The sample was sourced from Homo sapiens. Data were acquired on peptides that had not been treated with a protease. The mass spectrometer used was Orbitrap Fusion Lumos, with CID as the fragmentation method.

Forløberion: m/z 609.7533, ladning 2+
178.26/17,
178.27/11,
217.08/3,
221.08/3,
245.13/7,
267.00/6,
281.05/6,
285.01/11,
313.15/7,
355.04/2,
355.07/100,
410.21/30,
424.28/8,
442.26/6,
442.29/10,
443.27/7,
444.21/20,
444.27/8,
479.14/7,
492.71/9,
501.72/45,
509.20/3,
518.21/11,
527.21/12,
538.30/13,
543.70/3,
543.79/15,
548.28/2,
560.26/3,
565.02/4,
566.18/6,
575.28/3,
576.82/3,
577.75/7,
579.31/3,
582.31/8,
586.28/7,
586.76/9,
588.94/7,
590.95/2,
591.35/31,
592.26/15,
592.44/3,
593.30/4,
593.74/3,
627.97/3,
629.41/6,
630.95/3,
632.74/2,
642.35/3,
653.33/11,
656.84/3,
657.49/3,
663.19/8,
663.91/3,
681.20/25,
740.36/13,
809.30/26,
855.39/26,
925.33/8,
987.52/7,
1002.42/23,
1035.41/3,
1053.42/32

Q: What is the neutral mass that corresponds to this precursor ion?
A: The expression (m/z − 1.00728) × 2 evaluates to 1217.492 Da.

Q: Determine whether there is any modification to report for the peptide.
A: Yes. The peptide carries the following: oxidation on M3.

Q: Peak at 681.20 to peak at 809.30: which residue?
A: Gap 128.10: lysine (K), residue mass 128.09.

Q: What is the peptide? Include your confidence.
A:
1) SEM[Oxidation]DSDKPFF (0.99)

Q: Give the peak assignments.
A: 217.08 -> b2, 245.13 -> PF internal, 313.15 -> y2, 410.21 -> y3, 479.14 -> b4, 492.71 -> y8-H2O²⁺, 501.72 -> y8²⁺, 518.21 -> b9-H2O²⁺, 527.21 -> b9²⁺, 538.30 -> y4, 566.18 -> b5, 577.75 -> precursor-CH4SO²⁺, 653.33 -> y5, 663.19 -> b6-H2O, 681.20 -> b6, 740.36 -> y6, 809.30 -> b7, 855.39 -> y7, 1002.42 -> y8, 1035.41 -> b9-H2O, 1053.42 -> b9

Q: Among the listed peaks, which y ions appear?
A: y2, y3, y4, y5, y6, y7 and y8.

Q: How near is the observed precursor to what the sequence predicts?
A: The mass error is +0.8 ppm, as the calculated m/z is 609.7528.

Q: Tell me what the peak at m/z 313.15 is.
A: The annotation at m/z 313.15 is y2, which stands for the last 2 residues (FF), charge 1+.